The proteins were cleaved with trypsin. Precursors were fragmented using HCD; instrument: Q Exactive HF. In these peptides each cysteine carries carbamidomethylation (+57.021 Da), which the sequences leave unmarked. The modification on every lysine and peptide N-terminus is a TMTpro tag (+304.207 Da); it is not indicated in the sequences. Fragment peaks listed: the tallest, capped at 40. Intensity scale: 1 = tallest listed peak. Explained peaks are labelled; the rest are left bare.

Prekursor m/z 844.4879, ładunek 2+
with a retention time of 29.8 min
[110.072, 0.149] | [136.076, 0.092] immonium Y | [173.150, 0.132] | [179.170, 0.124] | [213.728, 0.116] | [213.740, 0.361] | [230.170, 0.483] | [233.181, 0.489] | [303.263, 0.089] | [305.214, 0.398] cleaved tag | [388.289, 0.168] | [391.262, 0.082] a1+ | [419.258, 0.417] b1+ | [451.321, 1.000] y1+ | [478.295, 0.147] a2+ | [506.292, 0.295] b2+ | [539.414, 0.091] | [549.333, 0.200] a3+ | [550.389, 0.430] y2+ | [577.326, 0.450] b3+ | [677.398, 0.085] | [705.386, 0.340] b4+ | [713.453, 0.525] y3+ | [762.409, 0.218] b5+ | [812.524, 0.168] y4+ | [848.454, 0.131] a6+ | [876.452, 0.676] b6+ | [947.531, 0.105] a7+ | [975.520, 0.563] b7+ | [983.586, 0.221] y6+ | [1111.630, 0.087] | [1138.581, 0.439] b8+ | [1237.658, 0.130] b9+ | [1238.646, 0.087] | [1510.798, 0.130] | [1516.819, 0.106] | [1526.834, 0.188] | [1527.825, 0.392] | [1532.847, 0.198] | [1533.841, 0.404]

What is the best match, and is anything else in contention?
NSAQGNVYVK - 0.99

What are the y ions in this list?
y1, y2, y3, y4 and y6.